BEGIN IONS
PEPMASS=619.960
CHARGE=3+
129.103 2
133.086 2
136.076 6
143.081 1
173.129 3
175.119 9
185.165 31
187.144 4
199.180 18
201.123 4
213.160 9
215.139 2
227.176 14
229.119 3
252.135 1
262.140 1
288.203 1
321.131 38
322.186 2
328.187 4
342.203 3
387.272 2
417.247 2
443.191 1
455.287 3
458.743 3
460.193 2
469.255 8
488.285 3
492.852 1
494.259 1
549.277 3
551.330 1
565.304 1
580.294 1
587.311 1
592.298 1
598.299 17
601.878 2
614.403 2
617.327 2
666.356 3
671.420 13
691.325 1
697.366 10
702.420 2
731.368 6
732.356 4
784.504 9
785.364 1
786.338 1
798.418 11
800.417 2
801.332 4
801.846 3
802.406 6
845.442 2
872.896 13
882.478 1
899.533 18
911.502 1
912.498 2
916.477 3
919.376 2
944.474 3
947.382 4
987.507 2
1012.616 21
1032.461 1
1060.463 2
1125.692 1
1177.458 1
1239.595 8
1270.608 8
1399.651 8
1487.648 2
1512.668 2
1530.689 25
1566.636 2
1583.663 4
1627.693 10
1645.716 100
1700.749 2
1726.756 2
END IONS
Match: unidentified
Neutral mass: 1856.858 Da

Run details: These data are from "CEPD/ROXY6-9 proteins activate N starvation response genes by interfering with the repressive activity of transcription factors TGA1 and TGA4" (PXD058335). Organism(s): Arabidopsis thaliana. The sample: strain: Col-0; material: root; treatment: biotin 150 µM, 1 h; extract: streptavidin pull-down of biotinylated proteins. Digestion: trypsin. Instrument = Q Exactive HF. Peaks come from MaxQuant's processed lists, in which most multiply charged fragments are given as 1+.